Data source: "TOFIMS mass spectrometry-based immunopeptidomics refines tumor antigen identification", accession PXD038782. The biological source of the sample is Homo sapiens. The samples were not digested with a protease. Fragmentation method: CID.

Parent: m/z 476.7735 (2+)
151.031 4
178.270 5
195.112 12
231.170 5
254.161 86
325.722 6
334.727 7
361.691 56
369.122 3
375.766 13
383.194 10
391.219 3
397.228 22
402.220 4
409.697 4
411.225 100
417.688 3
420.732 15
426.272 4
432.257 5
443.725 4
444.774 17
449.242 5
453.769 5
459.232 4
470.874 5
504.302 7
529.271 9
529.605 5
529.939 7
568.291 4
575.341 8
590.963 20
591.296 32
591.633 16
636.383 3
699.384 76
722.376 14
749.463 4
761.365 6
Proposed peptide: RPHLAM(ox)VL, high
Modifications: oxidation on M6; Monoisotopic mass: 951.5324 Da; Intensity explained: 62%; Backbone bonds with an ion: 6 of 7; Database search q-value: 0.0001; Protein's organism: Homo sapiens; Observed mass: 951.532 Da; Order taken from the database: R1-P2
Assignments:
231.17 → y2
254.16 → b2
361.69 → b6++
391.22 → b3
402.22 → b7-H2O++
411.23 → b7++
444.77 → parent-CH4SO++
449.24 → y4
504.30 → b4
575.34 → b5
699.38 → y6
722.38 → b6